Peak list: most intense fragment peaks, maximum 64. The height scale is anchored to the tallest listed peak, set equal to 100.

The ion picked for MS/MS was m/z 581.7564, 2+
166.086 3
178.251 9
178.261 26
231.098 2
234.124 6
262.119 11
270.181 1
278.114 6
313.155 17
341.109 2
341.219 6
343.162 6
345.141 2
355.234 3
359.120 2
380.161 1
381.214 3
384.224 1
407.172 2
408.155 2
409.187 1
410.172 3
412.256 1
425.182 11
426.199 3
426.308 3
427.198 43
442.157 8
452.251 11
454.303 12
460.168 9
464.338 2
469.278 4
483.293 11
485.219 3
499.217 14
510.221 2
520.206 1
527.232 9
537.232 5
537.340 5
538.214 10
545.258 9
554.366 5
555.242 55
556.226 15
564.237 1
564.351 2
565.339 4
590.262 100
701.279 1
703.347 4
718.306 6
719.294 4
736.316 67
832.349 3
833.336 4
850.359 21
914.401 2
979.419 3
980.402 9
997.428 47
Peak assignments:
166.086 y1
231.098 b2
234.124 internal NF-CO
262.119 internal NF
278.114 internal YN
313.155 y2
341.109 internal END-H2O
343.162 internal NDI
345.141 b3
359.120 internal END
409.187 y3-H2O
410.172 y3-NH3
425.182 internal YNF
427.198 y3
442.157 b4-H2O
460.168 b4
555.242 b5-H2O
556.226 b5-NH3
590.262 y4
703.347 y5
718.306 b6-H2O
719.294 b6-NH3
736.316 b6
832.349 b7-H2O
833.336 b7-NH3
850.359 b7
914.401 y7-H2O
979.419 b8-H2O
980.402 b8-NH3
997.428 b8
Assignment: TENDIYNFF - confident, 99%
PTMs: none
Molecular formula: C54H71N11O18
Mass error: +0.3 ppm
Neutral mass: 1161.498 Da
Residues whose order the peaks leave open: T1-E2

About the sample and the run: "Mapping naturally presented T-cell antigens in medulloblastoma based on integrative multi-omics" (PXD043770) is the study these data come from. The analysed material came from Homo sapiens. Sample details: material: brain tumor tissue; clinical group: medulloblastoma; extract: HLA class I immunoprecipitation (W6/32). Protease treatment was omitted before the peptides were measured. Acquisition details: instrument Orbitrap Fusion Lumos, fragmentation CID.